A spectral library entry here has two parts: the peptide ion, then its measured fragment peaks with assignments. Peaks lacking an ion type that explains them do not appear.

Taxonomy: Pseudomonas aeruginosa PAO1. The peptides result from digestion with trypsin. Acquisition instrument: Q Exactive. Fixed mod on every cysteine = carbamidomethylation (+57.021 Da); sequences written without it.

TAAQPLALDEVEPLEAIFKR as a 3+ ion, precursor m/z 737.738
'173.092': 100 <b2>
'973.576': 91 <y8>
'282.180': 58 <internal PLA>
'920.513': 50 <y16++>
'1102.622': 49 <y9>
'244.128': 36 <b3>
'175.118': 32 <y1>
'1445.760': 28 <y12>
'339.201': 27 <internal QPL>
'639.333': 25 <internal PLALDE>
'1202.693': 23 <y10 iso1>
'634.398': 23 <y5>
'1201.699': 20 <y10>
'763.439': 19 <y6>
'395.261': 17 <internal PLAL>
'510.292': 11 <internal PLALD>
'372.187': 10 <b4>
'487.794': 9 <y8++ iso1>
'1330.737': 9 <y11>
'1629.884': 9 <y14>
'487.296': 9 <y8++>
'358.160': 9 <internal LDE>
'779.929': 8 <y13++>
ID confidence: high

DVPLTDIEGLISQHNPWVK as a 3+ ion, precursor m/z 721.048
'187.108': 100 <a2>
'183.149': 82 <internal PL-CO>
'529.316': 48 <y4>
'211.144': 47 <internal PL>
'995.508': 44 <y8>
'868.946': 44 <y15++>
'427.219': 34 <internal PLTD>
'312.191': 22 <internal PLT>
'1108.585': 22 <y9>
'780.413': 13 <y6>
'643.356': 12 <y5>
'215.102': 12 <b2>
'1278.702': 11 <y11>
'1407.727': 11 <y12>
'704.370': 9 <y12++>
'229.119': 7 <internal DI>
'330.168': 7 <internal LTD>
'246.181': 7 <y2>
'312.157': 6 <b3>
'243.132': 6 <internal IE>
'201.124': 6 <internal IS>
'215.138': 5 <internal LT>
ID confidence: high

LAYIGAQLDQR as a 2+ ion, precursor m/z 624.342
'787.403': 100 <y7>
'303.176': 50 <y2>
'348.192': 41 <b3>
'185.128': 38 <b2>
'900.483': 35 <y8>
'175.119': 33 <y1>
'659.348': 20 <y5>
'334.174': 12 <internal YIG>
'157.133': 11 <a2>
ID confidence: high